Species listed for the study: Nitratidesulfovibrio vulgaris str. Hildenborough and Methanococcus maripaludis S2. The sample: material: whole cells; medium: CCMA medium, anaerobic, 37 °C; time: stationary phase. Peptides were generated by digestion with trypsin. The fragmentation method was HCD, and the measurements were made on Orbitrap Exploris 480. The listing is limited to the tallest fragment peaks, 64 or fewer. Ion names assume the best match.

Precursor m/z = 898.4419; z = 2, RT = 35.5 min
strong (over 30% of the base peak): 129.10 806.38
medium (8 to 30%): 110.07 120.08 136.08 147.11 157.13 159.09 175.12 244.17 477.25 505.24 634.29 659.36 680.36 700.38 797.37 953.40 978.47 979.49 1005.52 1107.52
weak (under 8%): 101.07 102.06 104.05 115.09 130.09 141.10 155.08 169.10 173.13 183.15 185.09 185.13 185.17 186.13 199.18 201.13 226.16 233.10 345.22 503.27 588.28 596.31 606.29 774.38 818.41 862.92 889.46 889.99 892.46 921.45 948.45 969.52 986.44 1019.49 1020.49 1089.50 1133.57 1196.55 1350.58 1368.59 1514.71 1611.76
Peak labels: 147.11: y1 | 244.17: y2 | 345.22: y3 | 659.36: y6 | 774.38: y7 | 921.45: y8 | 978.47: y9 | 1107.52: y10 | 1514.71: y15 | 1611.76: y16 | 806.38: y16++ | 862.92: y17++ | 185.13: b2 | 818.41: b9 | 129.10: y1-H2O | 130.09: y1-NH3 | 226.16: y2-H2O | 1089.50: y10-H2O | 797.37: y16-H2O++ | 157.13: a2 | 155.08: int. PG | 505.24: int. PGN[Ammonia-loss]GPV | 102.06: E immonium | 120.08: F immonium | 159.09: W immonium
Candidate: ALPGN[Ammonia-loss]GPVEGFDWGATPK
Certainty: more likely than not, 70%